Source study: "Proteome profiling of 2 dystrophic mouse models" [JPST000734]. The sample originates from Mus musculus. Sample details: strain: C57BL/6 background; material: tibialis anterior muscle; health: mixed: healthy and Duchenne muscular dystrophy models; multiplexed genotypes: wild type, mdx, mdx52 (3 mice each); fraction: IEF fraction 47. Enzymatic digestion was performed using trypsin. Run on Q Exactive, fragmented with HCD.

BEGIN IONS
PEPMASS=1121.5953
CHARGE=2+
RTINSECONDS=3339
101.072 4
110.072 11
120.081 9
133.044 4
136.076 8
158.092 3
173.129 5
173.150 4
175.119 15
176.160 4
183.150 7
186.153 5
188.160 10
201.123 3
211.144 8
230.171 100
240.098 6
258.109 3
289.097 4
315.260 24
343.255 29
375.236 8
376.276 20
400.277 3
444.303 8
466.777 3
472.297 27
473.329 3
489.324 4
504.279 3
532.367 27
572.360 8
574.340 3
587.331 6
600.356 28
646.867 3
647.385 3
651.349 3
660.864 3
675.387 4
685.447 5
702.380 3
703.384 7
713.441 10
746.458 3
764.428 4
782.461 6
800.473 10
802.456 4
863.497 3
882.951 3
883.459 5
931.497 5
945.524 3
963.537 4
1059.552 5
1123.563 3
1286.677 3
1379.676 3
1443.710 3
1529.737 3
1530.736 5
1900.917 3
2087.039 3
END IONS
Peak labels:
m/z 101.07: imm. Q
m/z 120.08: imm. F
m/z 133.04: imm. C(cam)
m/z 136.08: imm. Y
m/z 158.09: y(1)-NH3
m/z 173.13: LS-CO internal
m/z 175.12: y(1)
m/z 201.12: LS internal
m/z 230.17: intact tag
m/z 240.10: EQ-H2O internal
m/z 258.11: EQ internal
m/z 289.10: C(cam)Q internal
m/z 315.26: a(1)
m/z 343.26: b(1)
m/z 375.24: y(3)
m/z 444.30: a(2)
m/z 472.30: b(2)
m/z 504.28: y(4)
m/z 572.36: a(3)
m/z 600.36: b(3)
m/z 651.35: y(5)
m/z 685.45: a(4)
m/z 713.44: b(4)
m/z 764.43: y(6)
m/z 782.46: b(5)-H2O
m/z 800.47: b(5)
m/z 863.50: y(7)
m/z 945.52: b(6)-H2O
m/z 963.54: b(6)
m/z 1123.56: b(7)
m/z 1379.68: b(9)
m/z 1529.74: y(12)
m/z 1530.74: y(12) isotope
Candidate peptides:
- (tmt)-IEQLSYC(cam)QQVLFETVR | very high
Modifications: a TMT 6/10/11-plex tag on the N-terminus and carbamidomethylation on C7
Elemental formula: C97[13C]4H161N24[15N]O30S
Matched intensity: 67%
Bonds covered: 13 of 15
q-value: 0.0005
Protein: Cytochrome P450 20A1 (Cyp20a1, Q8BKE6)
Position in protein: 320-335
Organism: Mus musculus
Residues the ladder does not order: T14-V15